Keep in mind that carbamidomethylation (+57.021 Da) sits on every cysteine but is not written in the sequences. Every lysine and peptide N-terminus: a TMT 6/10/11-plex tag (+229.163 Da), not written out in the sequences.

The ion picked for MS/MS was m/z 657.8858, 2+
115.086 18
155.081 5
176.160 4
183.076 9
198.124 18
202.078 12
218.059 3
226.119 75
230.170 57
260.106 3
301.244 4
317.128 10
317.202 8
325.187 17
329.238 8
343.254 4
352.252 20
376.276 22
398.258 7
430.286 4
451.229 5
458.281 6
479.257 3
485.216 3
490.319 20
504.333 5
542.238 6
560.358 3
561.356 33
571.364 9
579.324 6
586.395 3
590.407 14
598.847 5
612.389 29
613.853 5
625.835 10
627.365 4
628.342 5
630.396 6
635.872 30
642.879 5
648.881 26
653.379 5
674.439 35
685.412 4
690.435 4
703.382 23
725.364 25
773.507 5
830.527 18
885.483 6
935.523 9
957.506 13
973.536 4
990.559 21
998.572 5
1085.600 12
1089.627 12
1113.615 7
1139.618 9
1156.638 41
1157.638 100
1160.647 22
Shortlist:
- SITGDITK + a sodium ion in place of a proton (+21.982 Da) (site open), probability 40%
- none of these, probability 60%
Interpreted peaks:
  376.276 y1
  590.407 y3
  885.483 y6
  998.572 y7
  317.202 b1
  430.286 b2
  725.364 b5
  648.881 prec-H2O++
  230.170 tag ion

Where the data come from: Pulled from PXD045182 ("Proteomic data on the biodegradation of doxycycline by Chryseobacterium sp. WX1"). Sampled organism(s): Chryseobacterium sp. P567. The protein sample was treated with trypsin for digestion. Note that the data were acquired on Orbitrap Exploris 480 with HCD fragmentation.